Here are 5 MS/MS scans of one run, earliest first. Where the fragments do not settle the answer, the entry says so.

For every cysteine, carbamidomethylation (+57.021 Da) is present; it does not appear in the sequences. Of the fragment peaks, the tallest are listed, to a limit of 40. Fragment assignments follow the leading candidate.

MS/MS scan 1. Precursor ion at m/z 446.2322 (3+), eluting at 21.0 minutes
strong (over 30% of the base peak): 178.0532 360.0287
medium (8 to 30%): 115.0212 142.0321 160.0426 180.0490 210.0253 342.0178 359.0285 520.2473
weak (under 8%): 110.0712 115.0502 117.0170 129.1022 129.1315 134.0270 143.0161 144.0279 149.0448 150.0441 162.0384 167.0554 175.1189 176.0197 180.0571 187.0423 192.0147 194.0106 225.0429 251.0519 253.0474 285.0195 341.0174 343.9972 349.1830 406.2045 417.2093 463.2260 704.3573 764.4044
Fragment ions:
175.12: y1 +R
349.18: y3 +SS
406.20: y4 +G
463.23: y5 +G
520.25: y6 +G
704.36: b8
Call: SSIKGSSGLGGGSSR, probability 90%

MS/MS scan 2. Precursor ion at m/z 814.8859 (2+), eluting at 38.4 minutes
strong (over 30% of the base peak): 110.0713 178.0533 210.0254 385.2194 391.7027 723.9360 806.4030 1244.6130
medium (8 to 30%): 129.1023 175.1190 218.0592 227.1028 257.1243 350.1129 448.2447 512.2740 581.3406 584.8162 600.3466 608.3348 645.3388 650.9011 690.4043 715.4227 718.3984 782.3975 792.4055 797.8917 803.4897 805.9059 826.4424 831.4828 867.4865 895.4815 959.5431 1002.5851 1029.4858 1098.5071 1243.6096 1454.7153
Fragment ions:
350.11: y3 +CGN
645.34: b5
782.40: b6 +H
895.48: b7 +I
448.24: b7²⁺
512.27: b8²⁺ +Q
581.34: b5-CH4SO
718.40: b6-CH4SO
831.48: b7-CH4SO
959.54: b8-CH4SO
867.49: a7
110.07: imm(H)
Call: M[Oxidation]REIVHIQAGQCGN, probability 45%; else M[Oxidation]REIVHLQAGQCGN, probability 45%

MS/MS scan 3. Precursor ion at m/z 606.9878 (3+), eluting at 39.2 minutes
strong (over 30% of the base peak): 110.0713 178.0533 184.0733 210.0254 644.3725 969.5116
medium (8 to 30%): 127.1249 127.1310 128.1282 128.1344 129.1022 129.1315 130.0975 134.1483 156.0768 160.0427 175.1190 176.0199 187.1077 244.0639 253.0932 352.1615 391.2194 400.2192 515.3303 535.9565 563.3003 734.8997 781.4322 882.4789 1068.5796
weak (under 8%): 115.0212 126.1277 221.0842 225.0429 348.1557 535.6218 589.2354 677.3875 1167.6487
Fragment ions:
175.12: y1 +R
515.33: y4 +QVL
644.37: y5 +E
781.43: y6 +H
391.22: y6²⁺
882.48: y7 +T
969.51: y8 +S
1068.58: y9 +V
1167.65: y10 +V
535.62: y14³⁺
352.16: b3 +DVH
187.11: a2
253.09: int HD
400.22: int DGKV
110.07: imm(H)
535.96: y14³⁺ iso1
Call: DVHDGKVVSTHEQVLR, probability 99%

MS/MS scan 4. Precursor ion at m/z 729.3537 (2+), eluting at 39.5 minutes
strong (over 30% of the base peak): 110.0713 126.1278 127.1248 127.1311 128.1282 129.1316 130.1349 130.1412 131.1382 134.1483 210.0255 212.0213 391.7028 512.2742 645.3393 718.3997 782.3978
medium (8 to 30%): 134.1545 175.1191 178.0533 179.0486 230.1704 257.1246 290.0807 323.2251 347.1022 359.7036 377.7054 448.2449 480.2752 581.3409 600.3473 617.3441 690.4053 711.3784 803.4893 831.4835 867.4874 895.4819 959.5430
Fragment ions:
179.05: y1 +C
645.34: b5
782.40: b6 +H
391.70: b6²⁺
895.48: b7 +I
448.24: b7²⁺
512.27: b8²⁺ +Q
290.08: y2-NH3
347.10: y3-NH3
581.34: b5-CH4SO
718.40: b6-CH4SO
831.48: b7-CH4SO
959.54: b8-CH4SO
617.34: a5
867.49: a7
257.12: int QAG
110.07: imm(H)
Call: M[Oxidation]REIVHIQAGQC, probability 40%; else M[Oxidation]REIVHLQAGQC, probability 40%

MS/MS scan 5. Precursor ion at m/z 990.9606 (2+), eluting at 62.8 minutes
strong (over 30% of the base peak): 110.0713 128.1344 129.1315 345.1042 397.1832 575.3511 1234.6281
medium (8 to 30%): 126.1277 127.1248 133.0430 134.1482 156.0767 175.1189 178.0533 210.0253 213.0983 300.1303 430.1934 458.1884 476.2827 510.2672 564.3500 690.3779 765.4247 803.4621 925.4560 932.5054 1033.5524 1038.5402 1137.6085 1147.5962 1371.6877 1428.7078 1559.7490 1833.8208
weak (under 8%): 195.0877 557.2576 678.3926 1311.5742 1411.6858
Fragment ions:
156.08: y1 +H
213.10: y2 +G
300.13: y3 +S
397.18: y4 +P
510.27: y5 +L
1311.57: y12
345.10: b4
458.19: b5 +I
557.26: b6 +V
195.09: y2-H2O
430.19: a5
110.07: imm(H)
133.04: imm(C(cam))
Call: DDGGIVICEAQNQALPSGH, probability 99%
Protein: Cell adhesion molecule 4 (Cadm4, Q8R464) | Location: 192-210

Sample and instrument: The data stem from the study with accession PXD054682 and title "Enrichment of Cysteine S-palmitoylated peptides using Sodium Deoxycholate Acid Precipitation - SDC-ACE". Species in the dataset: Acyrthosiphon pisum and Mus musculus. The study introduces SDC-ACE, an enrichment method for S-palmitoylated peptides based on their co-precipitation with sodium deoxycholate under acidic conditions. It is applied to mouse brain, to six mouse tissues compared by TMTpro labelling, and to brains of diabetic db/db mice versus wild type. Experimental condition: material: tissue membrane protein fraction (pooled TMT mix of six tissues); tmt channels: kidney, heart, brain, liver, brown adipose tissue, white adipose tissue (2 replicates each), tissue mixture; extract: SDC-ACE enriched de-palmitoylated peptides; method: TMTpro labelling, high pH RP fractionation, Orbitrap Exploris 480, HCD; fraction: high pH fraction 03. The digesting enzyme was trypsin. Fragmentation technique: HCD.